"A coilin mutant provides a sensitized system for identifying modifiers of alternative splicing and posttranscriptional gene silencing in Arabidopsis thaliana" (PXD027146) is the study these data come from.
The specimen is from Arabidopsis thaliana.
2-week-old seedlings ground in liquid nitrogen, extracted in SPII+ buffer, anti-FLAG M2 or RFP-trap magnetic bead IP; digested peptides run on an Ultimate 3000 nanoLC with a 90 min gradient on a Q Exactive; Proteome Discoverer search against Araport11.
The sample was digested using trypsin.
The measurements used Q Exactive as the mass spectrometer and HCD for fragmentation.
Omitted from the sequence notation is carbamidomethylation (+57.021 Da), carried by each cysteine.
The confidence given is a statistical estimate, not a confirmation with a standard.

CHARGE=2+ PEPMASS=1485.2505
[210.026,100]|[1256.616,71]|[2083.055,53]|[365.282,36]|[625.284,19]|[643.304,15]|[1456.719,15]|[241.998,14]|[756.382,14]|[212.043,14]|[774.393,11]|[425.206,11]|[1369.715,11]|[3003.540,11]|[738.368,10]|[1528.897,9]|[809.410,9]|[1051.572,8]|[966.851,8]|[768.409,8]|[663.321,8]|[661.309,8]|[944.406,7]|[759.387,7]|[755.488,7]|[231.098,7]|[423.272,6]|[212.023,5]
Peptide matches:
- SLTETELLPITEADSIPSASGVYAVYDK	90%
Modified residues: none
Formula: C132H209N29O48
Calculated mass: 2968.4805 Da
Precursor error: +2.0 ppm
Observed mass: 2968.486 Da
Residues whose order the peaks leave open: S1-E6, P9-D14, P17-V25, Y26-K28
Fragment annotation: 231.098 int TE | 425.206 y3+ | 643.304 b6-H2O+ | 661.309 b6+ | 756.382 b7-H2O+ | 774.393 b7+ | 1256.616 y12+ | 1369.715 y13+ | 1456.719 y14+ | 2083.055 y20+